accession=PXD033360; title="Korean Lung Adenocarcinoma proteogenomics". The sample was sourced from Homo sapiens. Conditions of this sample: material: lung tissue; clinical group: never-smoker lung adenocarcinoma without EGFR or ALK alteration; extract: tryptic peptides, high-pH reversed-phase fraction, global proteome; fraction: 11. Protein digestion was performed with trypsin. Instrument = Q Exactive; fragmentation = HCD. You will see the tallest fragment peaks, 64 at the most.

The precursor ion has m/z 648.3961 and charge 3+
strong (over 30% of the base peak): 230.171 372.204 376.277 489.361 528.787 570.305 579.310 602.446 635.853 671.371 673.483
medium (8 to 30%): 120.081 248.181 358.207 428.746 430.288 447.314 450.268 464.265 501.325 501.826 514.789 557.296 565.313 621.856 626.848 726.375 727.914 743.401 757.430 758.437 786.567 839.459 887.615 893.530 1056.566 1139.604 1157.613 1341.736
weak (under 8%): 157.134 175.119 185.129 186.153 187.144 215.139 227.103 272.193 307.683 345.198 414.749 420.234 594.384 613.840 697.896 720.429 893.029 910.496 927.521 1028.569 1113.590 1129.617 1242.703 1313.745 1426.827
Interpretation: [+229.1629]-NRNELAETLALLK[+229.1629]
Match probability: 0.99
Modified residues: a TMT 6/10/11-plex tag on the N-terminus and a TMT 6/10/11-plex tag on K13
Molecular formula: C80[13C]8H153N21[15N]2O25
Monoisotopic mass: 1942.1617 Da
Precursor mass error: +2.4 ppm
Bonds covered: 10 of 12
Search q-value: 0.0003
Protein: Remodeling and spacing factor 1 (RSF1, Q96T23)
Stretches of unproven order: N1-N3
Annotated peaks: y1 (376.277), y2 (489.361), tag ion (230.171), b8++ (579.310), y4 (673.483), b7++ (528.787), y3 (602.446), b10++ (671.371), b9++ (635.853), b4++ (372.204), b8-H2O++ (570.305), b6++ (464.265), b5++ (428.746), b7 (1056.566), b4-NH3 (726.375), y5 (786.567), b9-H2O++ (626.848), b8 (1157.613), b5-NH3 (839.459), y6 (887.615), b10 (1341.736), b8-H2O (1139.604), b11++ (727.914), b4 (743.401), int(LA-CO) (157.134), a8 (1129.617), int(TL-CO) (187.144), a7 (1028.569), b6 (927.521), a10 (1313.745), int(TL) (215.139), int(LA) (185.129), y11-NH3 (1426.827), b6-NH3 (910.496), b3++ (307.683), b5-NH3++ (420.234)